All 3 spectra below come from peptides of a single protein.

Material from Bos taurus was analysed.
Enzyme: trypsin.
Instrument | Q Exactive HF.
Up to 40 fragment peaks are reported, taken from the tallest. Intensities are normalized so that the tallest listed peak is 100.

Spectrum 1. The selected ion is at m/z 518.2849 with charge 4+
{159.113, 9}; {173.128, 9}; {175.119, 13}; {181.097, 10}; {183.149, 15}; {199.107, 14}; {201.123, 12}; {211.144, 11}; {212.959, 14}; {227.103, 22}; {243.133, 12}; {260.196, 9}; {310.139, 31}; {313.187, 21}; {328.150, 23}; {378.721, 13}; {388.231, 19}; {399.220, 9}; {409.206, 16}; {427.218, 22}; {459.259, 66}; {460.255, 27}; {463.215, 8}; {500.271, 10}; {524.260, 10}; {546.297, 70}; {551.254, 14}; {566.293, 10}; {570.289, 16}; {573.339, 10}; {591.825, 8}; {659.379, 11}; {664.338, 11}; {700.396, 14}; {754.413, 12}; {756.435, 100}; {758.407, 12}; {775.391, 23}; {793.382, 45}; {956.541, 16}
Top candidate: IAQFLSDIPETVPLSAVNR
ID confidence: 99%
Fragment ions: 173.128 [internal-LS-CO], 175.119 [y1], 183.149 [internal-IP-CO], 199.107 [internal-PE-CO], 201.123 [internal-LS], 211.144 [internal-IP], 227.103 [internal-PE], 310.139 [internal-PET-H2O], 313.187 [b3], 328.150 [internal-PET], 378.721 [y7^2], 388.231 [y3], 427.218 [internal-PETV], 460.255 [b4], 463.215 [internal-FLSD], 546.297 [y5], 573.339 [b5], 591.825 [y11^2], 659.379 [y6], 756.435 [y7], 775.391 [b7], 956.541 [y9]

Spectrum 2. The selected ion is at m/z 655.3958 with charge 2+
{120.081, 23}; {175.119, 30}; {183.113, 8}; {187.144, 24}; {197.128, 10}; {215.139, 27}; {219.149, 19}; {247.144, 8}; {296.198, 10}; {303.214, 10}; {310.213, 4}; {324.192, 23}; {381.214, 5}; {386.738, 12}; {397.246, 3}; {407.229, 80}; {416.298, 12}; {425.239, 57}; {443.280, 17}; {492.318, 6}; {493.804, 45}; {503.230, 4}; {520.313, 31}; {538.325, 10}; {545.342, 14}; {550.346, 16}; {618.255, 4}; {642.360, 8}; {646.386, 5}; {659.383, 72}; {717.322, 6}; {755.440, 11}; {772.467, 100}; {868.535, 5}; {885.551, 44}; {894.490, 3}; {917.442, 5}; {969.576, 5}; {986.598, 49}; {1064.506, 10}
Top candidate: [Gln->pyro-Glu]-QVITLLNELKR
ID confidence: 99%
Fragment ions: 175.119 [y1], 183.113 [a2], 187.144 [internal-IT-CO], 197.128 [internal-IT-H2O], 215.139 [internal-IT], 296.198 [a3], 303.214 [y2], 324.192 [b3], 386.738 [y6^2], 397.246 [a4], 407.229 [b4-H2O], 416.298 [y3], 425.239 [b4], 443.280 [y7^2], 493.804 [y8^2], 520.313 [b5-H2O], 538.325 [b5], 545.342 [y4], 550.346 [y9^2], 642.360 [y5-NH3], 646.386 [prec-H2O^2], 659.383 [y5], 755.440 [y6-NH3], 772.467 [y6], 885.551 [y7], 894.490 [b8], 969.576 [y8-NH3], 986.598 [y8]

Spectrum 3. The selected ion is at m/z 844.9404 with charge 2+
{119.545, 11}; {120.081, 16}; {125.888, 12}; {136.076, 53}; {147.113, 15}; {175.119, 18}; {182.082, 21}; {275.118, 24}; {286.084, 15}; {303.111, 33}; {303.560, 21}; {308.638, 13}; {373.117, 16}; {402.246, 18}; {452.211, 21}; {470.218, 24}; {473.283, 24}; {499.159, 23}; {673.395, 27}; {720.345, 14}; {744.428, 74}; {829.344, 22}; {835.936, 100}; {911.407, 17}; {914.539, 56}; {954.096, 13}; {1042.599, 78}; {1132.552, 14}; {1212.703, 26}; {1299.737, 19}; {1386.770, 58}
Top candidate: QC[Propionamide]SSGLQAVASIAGGIR
ID confidence: 99%
Fragment ions: 175.119 [y1], 275.118 [a2], 286.084 [b2-NH3], 303.111 [b2], 373.117 [b3-NH3], 402.246 [y4], 473.283 [y5], 673.395 [y7], 744.428 [y8], 829.344 [b8-NH3], 835.936 [prec-H2O^2], 914.539 [y10], 1042.599 [y11], 1212.703 [y13], 1299.737 [y14], 1386.770 [y15]

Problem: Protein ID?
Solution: Acetyl-CoA acyltransferase 1 (ACAA1, Q3ZC41).

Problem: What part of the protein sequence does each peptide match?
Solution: IAQFLSDIPETVPLSAVNR (103-121), QCSSGLQAVASIAGGIR (122-138), QVITLLNELKR (386-396).

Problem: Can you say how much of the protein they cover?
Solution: Covered: 47 of 424 residues = 11%.